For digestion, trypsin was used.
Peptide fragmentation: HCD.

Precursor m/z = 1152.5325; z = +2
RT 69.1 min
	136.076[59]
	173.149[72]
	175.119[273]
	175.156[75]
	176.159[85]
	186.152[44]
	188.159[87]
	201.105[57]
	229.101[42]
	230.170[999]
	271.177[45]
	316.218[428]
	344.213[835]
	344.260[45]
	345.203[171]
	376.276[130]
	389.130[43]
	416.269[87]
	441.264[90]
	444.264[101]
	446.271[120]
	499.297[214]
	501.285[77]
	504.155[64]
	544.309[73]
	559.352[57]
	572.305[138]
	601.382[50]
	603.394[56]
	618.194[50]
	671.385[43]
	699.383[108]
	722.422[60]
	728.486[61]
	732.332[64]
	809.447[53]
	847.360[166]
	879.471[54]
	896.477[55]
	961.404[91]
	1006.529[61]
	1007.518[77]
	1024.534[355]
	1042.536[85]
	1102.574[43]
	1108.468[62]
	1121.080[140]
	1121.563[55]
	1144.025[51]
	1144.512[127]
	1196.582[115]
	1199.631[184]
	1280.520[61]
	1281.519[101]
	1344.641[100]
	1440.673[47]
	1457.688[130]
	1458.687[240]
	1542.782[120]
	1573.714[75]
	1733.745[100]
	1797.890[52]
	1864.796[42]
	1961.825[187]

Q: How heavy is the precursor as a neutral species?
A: (m/z − 1.00728) × 2 = 2303.050 Da.

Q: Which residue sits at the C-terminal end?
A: R, arginine.

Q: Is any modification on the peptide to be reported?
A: Yes, the peptide has a TMT 6/10/11-plex tag on the N-terminus and carbamidomethylation on C4.

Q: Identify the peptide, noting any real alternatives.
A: (tmt)-NPMC(cam)DNFGDQSSYISAIR - high, 99%

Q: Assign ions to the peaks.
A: immonium Y 136.076 | y1+ 175.119 | PM-CO internal 201.105 | PM internal 229.101 | tag ion 230.170 | y2-NH3+ 271.177 | a1+ 316.218 | b1+ 344.213 | PMC(cam) internal 389.130 | b2+ 441.264 | y4+ 446.271 | PMC(cam)D internal 504.155 | a3+ 544.309 | y5+ 559.352 | b3+ 572.305 | PMC(cam)DN internal 618.194 | y6+ 722.422 | b4+ 732.332 | y7+ 809.447 | b5+ 847.360 | y8+ 896.477 | b6+ 961.404 | y9-H2O+ 1006.529 | y9-NH3+ 1007.518 | y9+ 1024.534 | b7+ 1108.468 | y10-H2O+ 1121.563 | p-NH3++ 1144.025 | y11+ 1196.582 | b9+ 1280.520 | y13-NH3+ 1440.673 | y13+ 1457.688

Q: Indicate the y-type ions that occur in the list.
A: y1, y4, y5, y6, y7, y8, y9, y11 and y13.

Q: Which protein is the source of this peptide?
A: Nuclear RNA export factor 1 (Nxf1, Q99JX7, Mus musculus), residues 324 to 341.

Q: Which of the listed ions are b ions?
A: b1, b2, b3, b4, b5, b6, b7 and b9.

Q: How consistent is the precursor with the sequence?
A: Theory gives m/z 1152.5330; the error is then -0.4 ppm.